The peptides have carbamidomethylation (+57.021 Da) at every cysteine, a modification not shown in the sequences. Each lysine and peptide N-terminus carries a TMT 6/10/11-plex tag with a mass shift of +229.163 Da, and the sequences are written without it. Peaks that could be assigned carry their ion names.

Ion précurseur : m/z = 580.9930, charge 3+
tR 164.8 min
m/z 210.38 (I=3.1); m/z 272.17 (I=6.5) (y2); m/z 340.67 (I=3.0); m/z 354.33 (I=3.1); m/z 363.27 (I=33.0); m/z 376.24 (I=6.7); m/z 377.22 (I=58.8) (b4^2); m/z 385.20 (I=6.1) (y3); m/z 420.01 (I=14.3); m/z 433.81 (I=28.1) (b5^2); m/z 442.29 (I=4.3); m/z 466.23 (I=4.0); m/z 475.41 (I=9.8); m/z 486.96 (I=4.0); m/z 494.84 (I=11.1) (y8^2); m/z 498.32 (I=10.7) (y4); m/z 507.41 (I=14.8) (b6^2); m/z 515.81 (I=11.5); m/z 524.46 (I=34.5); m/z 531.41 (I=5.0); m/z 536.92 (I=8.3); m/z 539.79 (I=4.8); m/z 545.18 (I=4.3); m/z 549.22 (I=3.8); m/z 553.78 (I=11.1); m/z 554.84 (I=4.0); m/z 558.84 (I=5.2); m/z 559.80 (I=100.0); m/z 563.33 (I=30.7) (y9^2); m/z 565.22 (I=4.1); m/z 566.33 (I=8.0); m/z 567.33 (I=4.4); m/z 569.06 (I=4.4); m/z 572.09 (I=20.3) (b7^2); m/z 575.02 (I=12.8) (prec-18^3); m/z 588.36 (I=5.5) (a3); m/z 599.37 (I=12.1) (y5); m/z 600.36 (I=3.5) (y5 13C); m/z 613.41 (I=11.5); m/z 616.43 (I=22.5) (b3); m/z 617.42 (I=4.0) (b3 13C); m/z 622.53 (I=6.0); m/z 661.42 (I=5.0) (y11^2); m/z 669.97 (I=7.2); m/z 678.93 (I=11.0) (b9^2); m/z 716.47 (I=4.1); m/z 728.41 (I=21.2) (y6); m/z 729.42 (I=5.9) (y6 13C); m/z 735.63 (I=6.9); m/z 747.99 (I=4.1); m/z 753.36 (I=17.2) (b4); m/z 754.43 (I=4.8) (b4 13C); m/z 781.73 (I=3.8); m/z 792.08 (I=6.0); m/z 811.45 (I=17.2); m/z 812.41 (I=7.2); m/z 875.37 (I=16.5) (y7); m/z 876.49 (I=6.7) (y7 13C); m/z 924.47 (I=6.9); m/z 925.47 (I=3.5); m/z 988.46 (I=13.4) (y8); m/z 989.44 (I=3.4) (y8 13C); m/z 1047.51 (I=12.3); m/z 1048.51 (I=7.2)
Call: W[Trp->Kynurenin]PVHLM[Oxidation]ETLLPR [probable]
Modified residues: oxidation to kynurenine on W1 and oxidation on M6 | Precursor error: -1.4 ppm | Share of listed intensity explained: 47% | Bonds covered: 9 of 11 | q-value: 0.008 | Source protein: Glycogen phosphorylase, muscle form (Pygm, Q9WUB3) | Taxon: Mus musculus | Order not fixed by the main ion series: P2-V3, P11-R12

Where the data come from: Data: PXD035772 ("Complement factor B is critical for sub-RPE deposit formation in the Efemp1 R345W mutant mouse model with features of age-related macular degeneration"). Material from Mus musculus was analysed. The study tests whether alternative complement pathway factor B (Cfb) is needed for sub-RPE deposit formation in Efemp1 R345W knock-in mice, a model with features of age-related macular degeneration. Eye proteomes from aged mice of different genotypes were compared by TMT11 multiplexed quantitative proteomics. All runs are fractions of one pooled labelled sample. The protease here was trypsin. Fragmentation by CID; spectra measured on Orbitrap Fusion Lumos. Expect fragment mass errors of up to 0.5 m/z.